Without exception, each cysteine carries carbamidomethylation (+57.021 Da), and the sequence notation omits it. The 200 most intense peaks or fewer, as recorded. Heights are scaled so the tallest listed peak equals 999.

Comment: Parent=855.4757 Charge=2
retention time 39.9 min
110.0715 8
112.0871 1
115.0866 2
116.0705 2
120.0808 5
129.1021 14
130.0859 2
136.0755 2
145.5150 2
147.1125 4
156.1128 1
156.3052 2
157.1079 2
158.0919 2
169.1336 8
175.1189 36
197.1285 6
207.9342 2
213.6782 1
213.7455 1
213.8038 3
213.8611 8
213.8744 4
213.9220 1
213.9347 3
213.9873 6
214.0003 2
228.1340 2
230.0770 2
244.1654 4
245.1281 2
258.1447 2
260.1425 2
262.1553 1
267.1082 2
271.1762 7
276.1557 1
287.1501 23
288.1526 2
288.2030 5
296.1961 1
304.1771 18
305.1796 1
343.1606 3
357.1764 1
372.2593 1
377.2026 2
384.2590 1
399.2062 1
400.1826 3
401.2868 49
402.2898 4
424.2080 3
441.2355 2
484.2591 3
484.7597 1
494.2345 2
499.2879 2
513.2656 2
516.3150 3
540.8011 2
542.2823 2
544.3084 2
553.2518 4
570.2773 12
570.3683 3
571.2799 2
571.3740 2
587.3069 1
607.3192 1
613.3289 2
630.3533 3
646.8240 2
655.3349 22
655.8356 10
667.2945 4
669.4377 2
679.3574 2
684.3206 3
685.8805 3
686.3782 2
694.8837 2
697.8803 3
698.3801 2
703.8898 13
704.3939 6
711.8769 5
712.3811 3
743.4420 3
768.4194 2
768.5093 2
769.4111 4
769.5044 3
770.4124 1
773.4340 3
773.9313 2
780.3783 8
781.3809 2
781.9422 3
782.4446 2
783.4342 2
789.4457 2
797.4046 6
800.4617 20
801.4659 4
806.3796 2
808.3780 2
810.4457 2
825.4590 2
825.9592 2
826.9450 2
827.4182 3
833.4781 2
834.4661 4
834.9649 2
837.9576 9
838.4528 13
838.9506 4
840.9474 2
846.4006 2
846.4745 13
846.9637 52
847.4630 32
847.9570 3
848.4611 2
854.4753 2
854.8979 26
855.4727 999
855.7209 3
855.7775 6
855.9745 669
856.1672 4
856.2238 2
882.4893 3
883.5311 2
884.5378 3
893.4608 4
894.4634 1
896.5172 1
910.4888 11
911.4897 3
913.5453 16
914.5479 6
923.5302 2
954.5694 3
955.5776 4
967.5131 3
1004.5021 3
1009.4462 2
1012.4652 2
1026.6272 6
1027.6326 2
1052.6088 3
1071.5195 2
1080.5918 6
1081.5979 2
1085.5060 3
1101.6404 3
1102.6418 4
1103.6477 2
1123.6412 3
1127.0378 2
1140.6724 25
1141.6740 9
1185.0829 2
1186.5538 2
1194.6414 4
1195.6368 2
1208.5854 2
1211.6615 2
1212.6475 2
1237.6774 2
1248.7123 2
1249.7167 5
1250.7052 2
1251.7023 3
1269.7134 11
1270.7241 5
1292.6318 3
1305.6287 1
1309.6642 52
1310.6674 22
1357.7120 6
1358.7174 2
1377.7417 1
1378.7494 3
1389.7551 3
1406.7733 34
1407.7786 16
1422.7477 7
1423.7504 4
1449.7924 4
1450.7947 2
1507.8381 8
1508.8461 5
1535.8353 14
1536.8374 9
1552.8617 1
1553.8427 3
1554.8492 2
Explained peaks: 175.1189 y1, 288.2030 y2, 401.2868 y3, 516.3150 y4, 630.3533 y5, 743.4420 y6, 800.4617 y7, 913.5453 y8, 1026.6272 y9, 1140.6724 y10, 1269.7134 y11, 1406.7733 y12, 703.8898 y12++, 781.9422 y13++, 304.1771 b2, 441.2355 b3, 570.2773 b4, 684.3206 b5, 797.4046 b6, 910.4888 b7, 967.5131 b8, 484.2591 b8++, 1080.5918 b9, 540.8011 b9++, 1194.6414 b10, 1309.6642 b11, 655.3349 b11++, 1422.7477 b12, 711.8769 b12++, 1535.8353 b13, 768.4194 b13++, 157.1079 y1-H2O, 158.0919 y1-NH3, 271.1762 y2-NH3, 384.2590 y3-NH3, 499.2879 y4-NH3, 613.3289 y5-NH3, 783.4342 y7-NH3, 896.5172 y8-NH3, 1123.6412 y10-NH3, 1251.7023 y11-H2O, 1389.7551 y12-NH3, 694.8837 y12-H2O++, 773.4340 y13-NH3++, 287.1501 b2-NH3, 424.2080 b3-NH3, 553.2518 b4-NH3, 667.2945 b5-NH3, 780.3783 b6-NH3, 893.4608 b7-NH3, 1292.6318 b11-NH3, 646.8240 b11-NH3++, 542.2823 a4, 769.4111 a6, 882.4893 a7, 1507.8381 a13, 846.4745 precursor-H2O++, 846.9637 precursor-NH3++, 855.4727 precursor++, 228.1340 int. NI, 230.0770 int. ND, 267.1082 int. HE, 343.1606 int. IND, 357.1764 int. ENI, 400.1826 int. GIND, 494.2345 int. HENI, 110.0715 Imm-H, 112.0871 Imm-R-NH3, 120.0808 Imm-F, 288.1526 b2-NH3 isotope, 305.1796 b2 isotope, 402.2898 y3 isotope, 484.7597 b8++ isotope, 571.2799 b4 isotope, 655.8356 b11++ isotope, 704.3939 y12++ isotope, 712.3811 b12++ isotope, 770.4124 a6 isotope, 773.9313 y13-NH3++ isotope, 781.3809 b6-NH3 isotope, 782.4446 y13++ isotope, 801.4659 y7 isotope, 847.4630 precursor-NH3++ isotope, 847.9570 precursor-NH3++ 2nd isotope, 848.4611 precursor-NH3++ 3rd isotope, 855.9745 precursor++ isotope, 894.4634 b7-NH3 isotope, 911.4897 b7 isotope, 914.5479 y8 isotope, 1027.6326 y9 isotope, 1081.5979 b9 isotope, 1141.6740 y10 isotope, 1195.6368 b10 isotope, 1270.7241 y11 isotope, 1310.6674 b11 isotope, 1407.7786 y12 isotope, 1423.7504 b12 isotope, 1508.8461 a13 isotope, 1536.8374 b13 isotope
Match: FRHENIIGINDIIR
Confidence: 99%
Molecular formula: C76H124N24O21; Calculated mass: 1708.9373 Da; Backbone bonds with an ion: 13 of 13; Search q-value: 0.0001; Species: Homo sapiens; Observed mass: 1708.937 Da; Order not fixed by the main ion series: none

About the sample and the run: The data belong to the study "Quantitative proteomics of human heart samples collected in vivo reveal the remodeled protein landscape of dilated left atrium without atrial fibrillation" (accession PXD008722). Organism(s): Homo sapiens. Sample conditions: material: right atrium biopsy; clinical group: mitral valve regurgitation; fraction: 5. Enzyme used for proteolysis: trypsin. MS/MS on Q Exactive, fragmentation by HCD.